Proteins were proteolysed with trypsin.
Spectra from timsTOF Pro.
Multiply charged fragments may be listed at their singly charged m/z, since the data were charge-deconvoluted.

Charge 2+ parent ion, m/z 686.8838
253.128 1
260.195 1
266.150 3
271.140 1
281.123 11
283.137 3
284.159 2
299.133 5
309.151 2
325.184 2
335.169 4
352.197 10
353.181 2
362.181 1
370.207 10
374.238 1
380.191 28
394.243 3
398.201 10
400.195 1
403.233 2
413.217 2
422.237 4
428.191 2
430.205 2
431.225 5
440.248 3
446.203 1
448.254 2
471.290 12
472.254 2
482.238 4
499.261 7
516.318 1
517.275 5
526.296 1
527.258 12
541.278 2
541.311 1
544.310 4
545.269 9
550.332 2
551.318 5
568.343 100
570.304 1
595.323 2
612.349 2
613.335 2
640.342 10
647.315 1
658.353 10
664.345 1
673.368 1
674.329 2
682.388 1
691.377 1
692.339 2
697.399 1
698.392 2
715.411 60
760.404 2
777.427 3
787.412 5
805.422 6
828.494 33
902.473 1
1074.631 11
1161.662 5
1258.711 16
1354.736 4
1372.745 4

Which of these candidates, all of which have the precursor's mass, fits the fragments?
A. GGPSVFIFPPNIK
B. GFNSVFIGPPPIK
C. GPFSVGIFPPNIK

(A)

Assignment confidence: 99%
Peak identities:
mz,ion
260.195,y2
266.150,internal-PSV-H2O
271.140,a4
281.123,b4-H2O
284.159,internal-PSV
299.133,b4
325.184,internal-PNI
370.207,a5
374.238,y3
380.191,b5-H2O
398.201,b5
422.237,internal-PPNI
431.225,internal-PSVF
471.290,y4
517.275,a6
527.258,b6-H2O
544.310,internal-PSVFI
545.269,b6
551.318,y5-NH3
568.343,y5
640.342,b7-H2O
658.353,b7
691.377,internal-PSVFIF
715.411,y6
777.427,a8
787.412,b8-H2O
805.422,b8
828.494,y7
902.473,b9
1074.631,y9
1161.662,y10
1258.711,y11